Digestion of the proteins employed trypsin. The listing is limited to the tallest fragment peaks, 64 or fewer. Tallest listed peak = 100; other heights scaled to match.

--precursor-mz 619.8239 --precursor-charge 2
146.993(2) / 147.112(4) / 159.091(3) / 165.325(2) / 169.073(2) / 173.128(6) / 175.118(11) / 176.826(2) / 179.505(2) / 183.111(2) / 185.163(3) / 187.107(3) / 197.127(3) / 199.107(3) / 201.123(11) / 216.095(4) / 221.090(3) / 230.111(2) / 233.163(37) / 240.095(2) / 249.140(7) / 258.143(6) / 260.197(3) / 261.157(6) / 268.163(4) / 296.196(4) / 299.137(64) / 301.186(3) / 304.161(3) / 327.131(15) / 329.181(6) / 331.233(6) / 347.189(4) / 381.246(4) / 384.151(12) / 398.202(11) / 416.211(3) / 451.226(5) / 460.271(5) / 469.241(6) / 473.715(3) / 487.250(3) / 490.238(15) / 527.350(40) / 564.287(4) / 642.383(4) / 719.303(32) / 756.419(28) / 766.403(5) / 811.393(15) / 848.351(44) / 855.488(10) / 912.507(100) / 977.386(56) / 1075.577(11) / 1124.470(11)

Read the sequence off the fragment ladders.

The uncharged mass of the precursor at m/z 619.8239 (2+) is 1237.633 Da.

y ladder, read from the C-terminal end, beginning with water plus a proton (19.018):
y1 147.112: +128.094 = K
y2 260.197: +113.085 = L/I
y3 331.233: +71.036 = A
y5 527.350: +196.117 = a gap that fits P + V (order open)
y6 642.383: +115.033 = D
y7 756.419: +114.036 = N
y8 855.488: +99.069 = V
y9 912.507: +57.019 = G
y10 1075.577: +163.070 = Y
Delta (MH+ - last y): 163.06 = Y

From a start of one proton (1.007), the b ions read from the N-terminal end:
b2 327.131: +326.124 = a gap consistent with Y + Y
b3 384.151: +57.020 = G

Putting the steps together: YYGVND(196.117 Da)ALK. This is not a full sequence. L is written for L/I.

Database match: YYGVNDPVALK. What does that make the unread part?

Gap 196.117 -> PV (196.121)
Calculated mass 1237.634 Da; observed 1237.633 Da.

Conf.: 0.99
Ion assignments:
* 147.112 = y1
* 197.127 = int PV
* 221.090 = int YG
* 260.197 = y2
* 268.163 = int PVA
* 299.137 = a2
* 327.131 = b2
* 331.233 = y3
* 381.246 = int PVAL
* 384.151 = b3
* 527.350 = y5
* 642.383 = y6
* 756.419 = y7
* 855.488 = y8
* 912.507 = y9
* 1075.577 = y10